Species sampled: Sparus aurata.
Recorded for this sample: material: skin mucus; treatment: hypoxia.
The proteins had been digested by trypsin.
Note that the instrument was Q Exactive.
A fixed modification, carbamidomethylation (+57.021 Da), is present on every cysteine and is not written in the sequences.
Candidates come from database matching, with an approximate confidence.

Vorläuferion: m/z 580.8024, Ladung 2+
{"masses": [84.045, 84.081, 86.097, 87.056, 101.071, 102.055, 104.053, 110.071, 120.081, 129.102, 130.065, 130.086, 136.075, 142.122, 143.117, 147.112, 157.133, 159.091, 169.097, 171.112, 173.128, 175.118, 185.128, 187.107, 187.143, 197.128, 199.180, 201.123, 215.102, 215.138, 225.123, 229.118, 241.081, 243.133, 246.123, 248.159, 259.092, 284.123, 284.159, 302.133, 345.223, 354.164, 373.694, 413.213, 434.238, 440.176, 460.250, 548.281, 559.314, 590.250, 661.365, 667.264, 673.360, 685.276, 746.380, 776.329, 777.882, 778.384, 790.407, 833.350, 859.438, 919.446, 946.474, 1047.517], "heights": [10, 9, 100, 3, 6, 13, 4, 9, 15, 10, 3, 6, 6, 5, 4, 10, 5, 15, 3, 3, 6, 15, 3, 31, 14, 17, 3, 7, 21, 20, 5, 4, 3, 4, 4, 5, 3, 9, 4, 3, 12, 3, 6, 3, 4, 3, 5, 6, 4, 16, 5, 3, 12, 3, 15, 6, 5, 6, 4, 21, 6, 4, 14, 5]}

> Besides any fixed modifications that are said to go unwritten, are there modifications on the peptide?
No modifications to list.

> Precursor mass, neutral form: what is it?
(m/z − 1.00728) × 2 = 1159.590 Da.

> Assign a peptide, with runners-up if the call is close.
1) ITSWNVDGLR [0.90]

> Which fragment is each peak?
86.097 immonium L/I, 87.056 immonium N, 143.117 internal GL-CO, 159.091 immonium W, 171.112 internal GL, 175.118 y1, 187.107 internal VD-CO, 187.143 a2, 197.128 b2-H2O, 215.102 internal VD, 215.138 b2, 284.159 b3-H2O, 345.223 y3, 460.250 y4, 559.314 y5, 673.360 y6, 859.438 y7, 946.474 y8, 1047.517 y9

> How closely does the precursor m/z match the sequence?
Calculation gives m/z 580.8066, hence an error of -7.2 ppm.